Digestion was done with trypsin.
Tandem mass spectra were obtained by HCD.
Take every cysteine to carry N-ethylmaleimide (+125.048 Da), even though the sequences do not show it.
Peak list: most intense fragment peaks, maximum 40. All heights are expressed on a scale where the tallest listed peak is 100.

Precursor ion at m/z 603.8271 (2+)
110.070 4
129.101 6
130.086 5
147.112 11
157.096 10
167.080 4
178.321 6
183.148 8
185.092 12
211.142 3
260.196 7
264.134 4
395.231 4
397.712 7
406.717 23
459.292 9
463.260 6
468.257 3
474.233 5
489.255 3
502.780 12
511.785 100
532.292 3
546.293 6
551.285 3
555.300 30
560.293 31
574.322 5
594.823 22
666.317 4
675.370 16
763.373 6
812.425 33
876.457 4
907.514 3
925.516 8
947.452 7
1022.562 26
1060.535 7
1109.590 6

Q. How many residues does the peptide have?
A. Peptide length = 11 residues.

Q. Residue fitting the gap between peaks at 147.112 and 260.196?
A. The residue mass of leucine or isoleucine (L/I) is 113.084, which matches the gap of 113.084.

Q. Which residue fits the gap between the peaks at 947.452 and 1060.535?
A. Spacing 113.083 -> leucine or isoleucine (L/I), residue mass 113.084.

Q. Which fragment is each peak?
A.
147.112  y1
260.196  y2
459.292  y4
574.322  y5
675.370  y6
812.425  y7
406.717  y7^2
925.516  y8
463.260  y8^2
1022.562  y9
511.785  y9^2
1109.590  y10
555.300  y10^2
185.092  b2
395.231  b4
532.292  b5
947.452  b9
474.233  b9^2
1060.535  b10
129.101  y1-H2O
130.086  y1-NH3
397.712  y7-H2O^2
907.514  y8-H2O
502.780  y9-H2O^2
546.293  y10-H2O^2
167.080  b2-H2O
264.134  b3-H2O
157.096  a2
594.823  parent-H2O^2
183.148  internal-PL-CO
211.142  internal-PL
110.070  imm H

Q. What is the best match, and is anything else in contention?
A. PSPLHTDAQLK 99%